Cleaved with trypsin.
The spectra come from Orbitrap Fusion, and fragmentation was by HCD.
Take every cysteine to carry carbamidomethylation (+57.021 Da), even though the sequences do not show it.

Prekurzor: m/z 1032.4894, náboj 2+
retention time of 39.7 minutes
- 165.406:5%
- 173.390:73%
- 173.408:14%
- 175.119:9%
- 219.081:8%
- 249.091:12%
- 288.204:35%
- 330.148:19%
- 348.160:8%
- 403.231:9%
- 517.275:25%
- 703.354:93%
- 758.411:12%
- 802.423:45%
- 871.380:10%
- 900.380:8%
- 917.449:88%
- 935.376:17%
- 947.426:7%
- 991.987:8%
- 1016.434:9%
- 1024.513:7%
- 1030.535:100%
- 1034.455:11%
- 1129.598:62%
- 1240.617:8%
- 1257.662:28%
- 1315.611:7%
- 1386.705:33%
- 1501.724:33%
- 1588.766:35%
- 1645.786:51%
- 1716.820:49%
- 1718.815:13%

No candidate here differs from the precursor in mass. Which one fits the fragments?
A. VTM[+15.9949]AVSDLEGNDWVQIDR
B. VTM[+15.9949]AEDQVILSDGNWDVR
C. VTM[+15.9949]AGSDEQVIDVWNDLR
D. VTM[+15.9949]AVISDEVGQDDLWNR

C. Per candidate, the matched b and y ions number 5 for A, 4 for B, 18 for C and 5 for D.

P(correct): 99%
Fragment annotation:
| m/z | ion |
|---|---|
| 1030.54 | y8+ |
| 703.35 | y5+ |
| 917.45 | y7+ |
| 1129.60 | y9+ |
| 1645.79 | y14+ |
| 1716.82 | y15+ |
| 802.42 | y6+ |
| 288.20 | y2+ |
| 1588.77 | y13+ |
| 1501.72 | y12+ |
| 1386.71 | y11+ |
| 1257.66 | y10+ |
| 517.28 | y4+ |
| 330.15 | b3-H2O+ |
| 935.38 | b9+ |
| 249.09 | int TM[+15.9949] |
| 1034.46 | b10+ |
| 871.38 | b9-CH4SO+ |
| 1016.43 | b10-H2O+ |
| 175.12 | y1+ |
| 403.23 | y3+ |
| 348.16 | b3+ |
| 219.08 | int M[+15.9949]A |